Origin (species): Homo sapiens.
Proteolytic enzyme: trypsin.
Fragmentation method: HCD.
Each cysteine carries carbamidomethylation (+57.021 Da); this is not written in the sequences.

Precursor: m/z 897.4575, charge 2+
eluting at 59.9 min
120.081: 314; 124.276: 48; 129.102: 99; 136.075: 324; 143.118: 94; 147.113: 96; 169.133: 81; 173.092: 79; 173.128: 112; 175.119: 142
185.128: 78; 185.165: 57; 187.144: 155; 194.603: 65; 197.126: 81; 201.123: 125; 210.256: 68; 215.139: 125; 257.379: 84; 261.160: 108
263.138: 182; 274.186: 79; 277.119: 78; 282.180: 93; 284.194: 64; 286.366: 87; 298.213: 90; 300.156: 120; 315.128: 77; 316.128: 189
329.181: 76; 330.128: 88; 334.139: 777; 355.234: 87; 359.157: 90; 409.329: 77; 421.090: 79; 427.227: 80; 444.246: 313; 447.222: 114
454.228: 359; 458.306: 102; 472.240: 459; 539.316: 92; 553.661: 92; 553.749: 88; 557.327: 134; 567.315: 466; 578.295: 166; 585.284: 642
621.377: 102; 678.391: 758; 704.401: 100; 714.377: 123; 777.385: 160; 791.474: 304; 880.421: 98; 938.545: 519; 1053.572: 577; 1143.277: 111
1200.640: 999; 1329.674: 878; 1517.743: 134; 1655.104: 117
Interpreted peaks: 175.12 (y1 +R); 274.19 (y2 +V); 458.31 (y4 +AI); 621.38 (y5 +Y); 678.39 (y6 +G); 791.47 (y7 +L); 938.55 (y8 +F); 1053.57 (y9 +D); 1200.64 (y10 +F); 1329.67 (y11 +E); 334.14 (b3-H2O); 447.22 (b4-H2O); 185.13 (internal-AI); 187.14 (internal-TI-CO); 197.13 (internal-TI-H2O); 215.14 (internal-TI); 261.16 (internal-FL); 277.12 (internal-EF); 284.19 (internal-AIV); 120.08 (imm F); 136.08 (imm Y)
Sequences that fit:
- YSTIEFDFLGYAIVR (confidence 99%)
Elemental formula: C86H124N18O24 | Calculated mass: 1792.9036 Da | Intensity explained: 52% | Bonds covered: 10 of 14 | Protein match: Ethanolamine kinase 1 (ETNK1, Q9HBU6) | Order not fixed by the main ion series: Y1-I4, A12-I13